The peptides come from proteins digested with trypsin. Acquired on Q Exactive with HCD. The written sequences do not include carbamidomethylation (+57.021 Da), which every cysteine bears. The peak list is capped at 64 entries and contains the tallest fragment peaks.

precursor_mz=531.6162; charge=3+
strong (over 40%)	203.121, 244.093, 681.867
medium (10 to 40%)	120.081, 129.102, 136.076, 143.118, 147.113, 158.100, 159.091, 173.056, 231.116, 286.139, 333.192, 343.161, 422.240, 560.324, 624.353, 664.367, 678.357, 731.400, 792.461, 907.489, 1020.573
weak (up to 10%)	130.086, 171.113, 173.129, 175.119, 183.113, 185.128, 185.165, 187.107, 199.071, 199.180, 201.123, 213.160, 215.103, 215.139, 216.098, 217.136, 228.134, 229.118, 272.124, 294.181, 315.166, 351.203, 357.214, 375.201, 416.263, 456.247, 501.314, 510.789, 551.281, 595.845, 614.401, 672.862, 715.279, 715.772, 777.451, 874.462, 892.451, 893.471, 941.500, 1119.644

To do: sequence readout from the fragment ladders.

For the precursor at m/z 531.6162 in charge state 3+, the neutral mass is 1591.827 Da.

y series read C-terminus first; origin at water plus a proton (19.018):
y1 147.113: +128.095 = K
y2 294.181: +147.068 = F
y3 351.203: +57.022 = G
y4 422.240: +71.037 = A
y5 551.281: +129.041 = E
y6 664.367: +113.086 = L/I
y7 792.461: +128.094 = K
y8 907.489: +115.028 = D
y9 1020.573: +113.084 = L/I
y10 1119.644: +99.071 = V
End of the y ladder to MH+: 473.19 = an unresolved gap

Putting the steps together: [473.19 Da]VLDKLEAGFK. This is not a full sequence. Any L could be I.

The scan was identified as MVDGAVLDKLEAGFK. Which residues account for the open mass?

MVDGA accounts for the 473.19 gap (calc. 473.194).
Total: 1591.828 Da calculated, 1591.827 Da from the precursor.

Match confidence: near certain, 99%
Fragment matches: 147.113 is y1 | 294.181 is y2 | 351.203 is y3 | 422.240 is y4 | 551.281 is y5 | 664.367 is y6 | 792.461 is y7 | 907.489 is y8 | 1020.573 is y9 | 510.789 is y9²⁺ | 1119.644 is y10 | 560.324 is y10²⁺ | 595.845 is y11²⁺ | 624.353 is y12²⁺ | 681.867 is y13²⁺ | 731.400 is y14²⁺ | 231.116 is b2 | 129.102 is y1-H2O | 130.086 is y1-NH3 | 333.192 is y3-H2O | 672.862 is y13-H2O²⁺ | 203.121 is a2 | 143.118 is AV-CO internal | 171.113 is AV internal | 173.056 is DG internal | 185.165 is VL-CO internal | 187.107 is VD-CO internal | 201.123 is LD-CO internal | 213.160 is VL internal | 215.103 is VD internal | 228.134 is GAV internal | 229.118 is LD internal | 244.093 is DGA internal | 272.124 is VDG internal | 343.161 is VDGA internal | 357.214 is LDK internal | 120.081 is Imm-F